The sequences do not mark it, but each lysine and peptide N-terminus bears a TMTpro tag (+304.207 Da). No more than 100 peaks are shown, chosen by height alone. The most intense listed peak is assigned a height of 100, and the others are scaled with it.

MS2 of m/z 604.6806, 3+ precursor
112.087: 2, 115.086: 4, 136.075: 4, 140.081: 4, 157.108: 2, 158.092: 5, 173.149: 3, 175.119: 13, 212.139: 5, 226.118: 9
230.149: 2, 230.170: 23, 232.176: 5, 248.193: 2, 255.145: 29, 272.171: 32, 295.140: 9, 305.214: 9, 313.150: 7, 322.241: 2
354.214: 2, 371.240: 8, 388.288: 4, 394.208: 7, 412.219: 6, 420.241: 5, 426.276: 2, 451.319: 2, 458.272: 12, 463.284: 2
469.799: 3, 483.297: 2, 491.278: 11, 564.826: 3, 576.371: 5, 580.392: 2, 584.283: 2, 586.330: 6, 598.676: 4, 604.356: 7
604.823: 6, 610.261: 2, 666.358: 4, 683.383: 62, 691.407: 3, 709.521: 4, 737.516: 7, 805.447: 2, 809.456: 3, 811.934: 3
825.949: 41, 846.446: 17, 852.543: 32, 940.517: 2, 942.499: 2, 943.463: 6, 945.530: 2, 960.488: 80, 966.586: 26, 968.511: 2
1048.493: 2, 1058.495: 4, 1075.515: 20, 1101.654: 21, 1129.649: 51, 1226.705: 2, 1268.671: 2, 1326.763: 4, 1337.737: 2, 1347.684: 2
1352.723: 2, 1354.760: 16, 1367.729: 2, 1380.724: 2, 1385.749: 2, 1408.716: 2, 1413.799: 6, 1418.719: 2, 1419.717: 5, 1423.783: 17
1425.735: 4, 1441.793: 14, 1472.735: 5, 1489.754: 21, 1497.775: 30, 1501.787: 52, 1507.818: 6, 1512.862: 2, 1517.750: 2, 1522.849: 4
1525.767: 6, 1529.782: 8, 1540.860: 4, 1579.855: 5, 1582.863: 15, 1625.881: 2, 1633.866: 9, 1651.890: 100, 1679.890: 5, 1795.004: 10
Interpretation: KDNYPQSVPR
Est. probability: 99%
Modifications: only the fixed ones | Mass error: +0.7 ppm | Share of listed intensity explained: 54% | Backbone bonds with an ion: 9 of 9 | Species: Mus musculus | Neutral mass: 1811.020 Da | Residues whose order the peaks leave open: none
Assigned peaks: Imm-R-NH3 (112.087), Imm-Y (136.075), y1-H2O+ (157.108), y1-NH3+ (158.092), y1+ (175.119), PQ internal (226.118), y2-NH3+ (255.145), y2+ (272.171), PQS-H2O internal (295.140), cleaved tag (305.214), PQS internal (313.150), y3-NH3+ (354.214), y3+ (371.240), PQSV internal (412.219), y4+ (458.272), y5+ (586.330), p-H2O+++ (598.676), y6-NH3+ (666.358), y6+ (683.383), a1+ (709.521), b1+ (737.516), y7+ (846.446), b2+ (852.543), y8-NH3+ (943.463), y8+ (960.488), b3+ (966.586), y9-NH3+ (1058.495), y9+ (1075.515), a4+ (1101.654), b4+ (1129.649), b5+ (1226.705), a6+ (1326.763), b6-NH3+ (1337.737), b6+ (1354.760), a7+ (1413.799), b7-H2O+ (1423.783), b7+ (1441.793), a8+ (1512.862), b8-H2O+ (1522.849), b8+ (1540.860)

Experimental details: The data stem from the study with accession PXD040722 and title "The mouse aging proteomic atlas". The sample was sourced from Mus musculus. Experimental condition: strain: C57BL/6J; genotype: wild type; mixed in run: ages 6, 15, 24 and 30 months. The sample was digested using trypsin. Acquired on Orbitrap Fusion Lumos.